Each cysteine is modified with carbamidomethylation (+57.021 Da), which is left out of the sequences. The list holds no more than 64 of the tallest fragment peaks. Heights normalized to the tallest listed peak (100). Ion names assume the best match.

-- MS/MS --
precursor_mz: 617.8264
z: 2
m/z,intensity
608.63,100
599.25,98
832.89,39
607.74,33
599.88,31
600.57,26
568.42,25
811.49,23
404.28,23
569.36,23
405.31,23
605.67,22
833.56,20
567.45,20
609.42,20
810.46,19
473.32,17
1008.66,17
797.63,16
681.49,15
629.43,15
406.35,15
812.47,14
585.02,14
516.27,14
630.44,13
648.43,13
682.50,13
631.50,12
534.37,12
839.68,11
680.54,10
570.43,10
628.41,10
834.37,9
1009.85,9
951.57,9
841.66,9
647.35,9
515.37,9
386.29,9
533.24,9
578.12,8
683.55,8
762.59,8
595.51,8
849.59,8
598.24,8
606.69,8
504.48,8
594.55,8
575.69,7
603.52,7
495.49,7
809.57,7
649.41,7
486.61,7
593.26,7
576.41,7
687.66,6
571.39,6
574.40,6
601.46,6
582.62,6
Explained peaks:
386.29,y3
473.32,y4
608.63,p-H2O²⁺
762.59,b7
849.59,b8
1008.66,y9
1009.85,y9 13C
Ranking:
1) ILSSM(+15.99)TISPNR, 95%
Elemental formula: C51H91N15O18S
Monoisotopic mass: 1233.6387 Da
Precursor mass error: -0.4 ppm
Cleavages seen: 3 of 10
Measured neutral mass: 1233.638 Da
Stretches of unproven order: S3-I7, P9-R11

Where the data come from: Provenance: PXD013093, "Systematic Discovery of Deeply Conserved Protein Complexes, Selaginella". The origin of the sample is Selaginella moellendorffii. Sample details: run type: fraction series; material: green tissue; extract: native protein extract, size exclusion chromatography; fraction: SEC fraction 30. The enzyme used for digestion was trypsin. Spectra from Orbitrap Fusion Lumos. Fragment m/z values are accurate only to about 0.5.